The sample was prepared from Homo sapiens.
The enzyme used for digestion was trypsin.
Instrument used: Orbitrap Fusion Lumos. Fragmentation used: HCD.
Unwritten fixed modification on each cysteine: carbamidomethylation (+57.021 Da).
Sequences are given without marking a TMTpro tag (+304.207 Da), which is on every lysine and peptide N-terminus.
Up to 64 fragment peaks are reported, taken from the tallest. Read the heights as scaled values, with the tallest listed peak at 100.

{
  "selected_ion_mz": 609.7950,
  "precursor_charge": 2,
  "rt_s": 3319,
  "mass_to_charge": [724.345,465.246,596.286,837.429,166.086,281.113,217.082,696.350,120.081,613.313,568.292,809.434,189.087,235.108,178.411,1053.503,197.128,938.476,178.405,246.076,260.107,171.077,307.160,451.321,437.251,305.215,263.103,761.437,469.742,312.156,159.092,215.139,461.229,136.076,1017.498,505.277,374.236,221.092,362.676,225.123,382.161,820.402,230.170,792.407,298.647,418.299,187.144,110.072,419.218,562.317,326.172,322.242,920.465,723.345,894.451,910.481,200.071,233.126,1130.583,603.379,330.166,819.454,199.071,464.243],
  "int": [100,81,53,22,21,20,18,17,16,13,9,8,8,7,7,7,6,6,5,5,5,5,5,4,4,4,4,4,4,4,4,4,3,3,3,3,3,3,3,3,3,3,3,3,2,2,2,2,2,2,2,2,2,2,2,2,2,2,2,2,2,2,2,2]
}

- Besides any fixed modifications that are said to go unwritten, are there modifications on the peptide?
  The answer is no.

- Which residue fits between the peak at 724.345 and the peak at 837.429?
  The two peaks differ by 113.084; this matches leucine or isoleucine (L/I), residue mass 113.084.

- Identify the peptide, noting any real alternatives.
  CMQLTDF (99%)

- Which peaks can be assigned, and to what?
  m/z 120.081: imm F
m/z 166.086: y1
m/z 187.144: internal LT-CO
m/z 189.087: internal TD-CO
m/z 197.128: internal LT-H2O
m/z 199.071: internal TD-H2O
m/z 215.139: internal LT
m/z 217.082: internal TD
m/z 260.107: internal MQ
m/z 263.103: y2-H2O
m/z 281.113: y2
m/z 305.215: intact tag
m/z 312.156: internal LTD-H2O
m/z 330.166: internal LTD
m/z 382.161: y3
m/z 437.251: a1
m/z 465.246: b1
m/z 568.292: a2
m/z 596.286: b2
m/z 696.350: a3
m/z 724.345: b3
m/z 809.434: a4
m/z 820.402: b4-NH3
m/z 837.429: b4
m/z 910.481: a5
m/z 920.465: b5-H2O
m/z 938.476: b5
m/z 1053.503: b6

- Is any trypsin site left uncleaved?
  There are none.

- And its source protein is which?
  Large ribosomal subunit protein eL14 (RPL14, P50914), residues 54 to 60.

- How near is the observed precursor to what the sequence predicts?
  The expected m/z is 609.7945, making the error +0.8 ppm.

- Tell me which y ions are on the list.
  y1, y2 and y3.